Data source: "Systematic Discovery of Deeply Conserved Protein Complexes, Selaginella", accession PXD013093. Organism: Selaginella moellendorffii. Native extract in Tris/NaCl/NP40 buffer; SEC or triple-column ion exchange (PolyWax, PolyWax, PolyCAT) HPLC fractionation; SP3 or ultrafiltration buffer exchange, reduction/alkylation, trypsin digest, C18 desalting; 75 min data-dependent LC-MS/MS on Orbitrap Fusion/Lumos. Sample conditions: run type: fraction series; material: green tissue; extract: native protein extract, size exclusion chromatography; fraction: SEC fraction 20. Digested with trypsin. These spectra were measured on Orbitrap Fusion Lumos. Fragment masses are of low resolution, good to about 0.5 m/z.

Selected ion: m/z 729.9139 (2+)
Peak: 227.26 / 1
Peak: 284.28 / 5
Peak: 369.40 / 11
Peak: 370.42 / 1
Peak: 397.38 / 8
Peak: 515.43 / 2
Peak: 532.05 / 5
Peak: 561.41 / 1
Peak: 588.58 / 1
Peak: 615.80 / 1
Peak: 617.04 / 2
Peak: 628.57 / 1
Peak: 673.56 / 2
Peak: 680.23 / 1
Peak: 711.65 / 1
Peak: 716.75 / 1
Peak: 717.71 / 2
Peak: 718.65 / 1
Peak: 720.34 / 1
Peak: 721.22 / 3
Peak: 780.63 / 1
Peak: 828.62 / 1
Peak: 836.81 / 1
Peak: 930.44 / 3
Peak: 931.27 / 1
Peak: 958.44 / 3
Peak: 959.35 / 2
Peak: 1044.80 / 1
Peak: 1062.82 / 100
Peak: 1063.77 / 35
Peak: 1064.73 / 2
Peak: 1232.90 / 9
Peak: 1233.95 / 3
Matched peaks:
y10: 1062.82
y10 M+1: 1063.77
a4: 369.40
y12: 1232.90
b4: 397.38
y10^2: 532.05
b3: 284.28
y12 M+1: 1233.95
p-H2O^2: 721.22
y7: 717.71
y7 M+1: 718.65
y5: 561.41
Candidates:
1. LIGIPTFGVVGEEK, probability 0.90
Mods: none
Elemental formula: C68H111N15O20
Calculated mass: 1457.8130 Da
Explained intensity: 85%
Backbone bonds with an ion: 5 of 13
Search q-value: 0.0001
Order not fixed by the main ion series: P5-F7, G8-V9, V10-K14